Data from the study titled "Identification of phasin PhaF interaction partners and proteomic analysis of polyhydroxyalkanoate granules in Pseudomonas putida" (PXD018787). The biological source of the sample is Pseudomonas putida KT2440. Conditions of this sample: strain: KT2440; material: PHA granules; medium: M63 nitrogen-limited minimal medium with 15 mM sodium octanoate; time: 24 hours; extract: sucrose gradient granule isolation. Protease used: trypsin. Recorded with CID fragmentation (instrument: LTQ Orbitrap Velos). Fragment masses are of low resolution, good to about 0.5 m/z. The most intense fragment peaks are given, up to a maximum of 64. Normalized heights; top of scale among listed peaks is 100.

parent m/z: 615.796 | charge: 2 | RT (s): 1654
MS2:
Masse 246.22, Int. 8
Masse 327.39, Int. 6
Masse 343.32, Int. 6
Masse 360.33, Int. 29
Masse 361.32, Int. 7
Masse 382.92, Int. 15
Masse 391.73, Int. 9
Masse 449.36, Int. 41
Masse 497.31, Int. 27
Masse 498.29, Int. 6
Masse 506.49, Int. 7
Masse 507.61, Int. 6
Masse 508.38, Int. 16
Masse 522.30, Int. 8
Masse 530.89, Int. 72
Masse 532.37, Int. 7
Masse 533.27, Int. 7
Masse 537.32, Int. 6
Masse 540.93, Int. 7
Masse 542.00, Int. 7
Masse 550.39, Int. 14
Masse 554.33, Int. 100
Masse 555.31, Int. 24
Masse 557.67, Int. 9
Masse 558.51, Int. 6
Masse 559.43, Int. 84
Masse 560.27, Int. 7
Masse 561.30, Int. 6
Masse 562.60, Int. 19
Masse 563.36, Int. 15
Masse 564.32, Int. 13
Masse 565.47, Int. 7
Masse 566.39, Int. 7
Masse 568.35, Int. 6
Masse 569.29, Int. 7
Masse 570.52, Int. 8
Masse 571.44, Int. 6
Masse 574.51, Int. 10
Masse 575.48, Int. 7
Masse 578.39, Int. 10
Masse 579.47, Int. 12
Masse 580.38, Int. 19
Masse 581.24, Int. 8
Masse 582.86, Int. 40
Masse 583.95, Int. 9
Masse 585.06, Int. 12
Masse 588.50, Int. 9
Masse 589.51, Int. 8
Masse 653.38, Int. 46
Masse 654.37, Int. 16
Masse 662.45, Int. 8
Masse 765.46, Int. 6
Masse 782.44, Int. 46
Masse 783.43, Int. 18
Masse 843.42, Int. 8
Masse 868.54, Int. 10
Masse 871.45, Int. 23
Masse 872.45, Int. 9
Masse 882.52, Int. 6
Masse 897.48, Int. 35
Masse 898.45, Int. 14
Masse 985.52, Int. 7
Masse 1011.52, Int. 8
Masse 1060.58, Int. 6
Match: LGYDEVH[Carbamidomethyl]NAR 0.75
Ions assigned:
246.22,y2+
327.39,y5++
343.32,y3-NH3+
360.33,y3+
361.32,y3+ 13C
382.92,y6-H2O++
391.73,y6++
449.36,y7++ or b4+
530.89,y8++
537.32,y4-NH3+
550.39,y9-H2O++ or a5+
554.33,y4+
555.31,y4+ 13C
559.43,y9++
578.39,b5+
653.38,y5+
654.37,y5+ 13C
765.46,y6-NH3+
782.44,y6+
783.43,y6+ 13C
843.42,a7+
871.45,b7+
872.45,b7+ 13C
897.48,y7+
898.45,y7+ 13C
985.52,b8+
1060.58,y8+